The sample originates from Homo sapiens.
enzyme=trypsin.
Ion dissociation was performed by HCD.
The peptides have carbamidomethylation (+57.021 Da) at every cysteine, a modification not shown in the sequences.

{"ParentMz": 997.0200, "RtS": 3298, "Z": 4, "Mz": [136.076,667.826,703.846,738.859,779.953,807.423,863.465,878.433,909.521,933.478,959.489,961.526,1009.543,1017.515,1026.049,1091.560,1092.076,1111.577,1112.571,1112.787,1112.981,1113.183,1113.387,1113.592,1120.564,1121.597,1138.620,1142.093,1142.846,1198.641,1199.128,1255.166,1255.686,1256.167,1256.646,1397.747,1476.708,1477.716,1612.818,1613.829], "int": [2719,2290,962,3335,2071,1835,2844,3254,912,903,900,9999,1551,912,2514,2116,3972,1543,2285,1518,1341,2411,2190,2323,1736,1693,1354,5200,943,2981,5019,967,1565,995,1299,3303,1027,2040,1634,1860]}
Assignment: LHSIYVSEGYNAAAILTMEPVLGGTPYLDKFVVSSSR, probability 90%
Modifications: none; Precursor error: +4.2 ppm; Cleavages seen: 11 of 36; Protein match: N-acetylglutamate synthase, mitochondrial (NAGS, Q8N159); Taxon: Homo sapiens; Order taken from the database: L1-A12, P20-V21, G23-T25, P26-D29, K30-R37
Marked peaks: y8 909.521, y12 1397.747, y15 1612.818, y16++ 863.465, y18++ 961.526, y19++ 1026.049, y20++ 1091.560, y21++ 1142.093, y22++ 1198.641, y23++ 1255.166, b12++ 667.826, b14 1476.708, b14++ 738.859, b18-NH3++ 959.489, Y immonium 136.076, y15 isotope 1613.829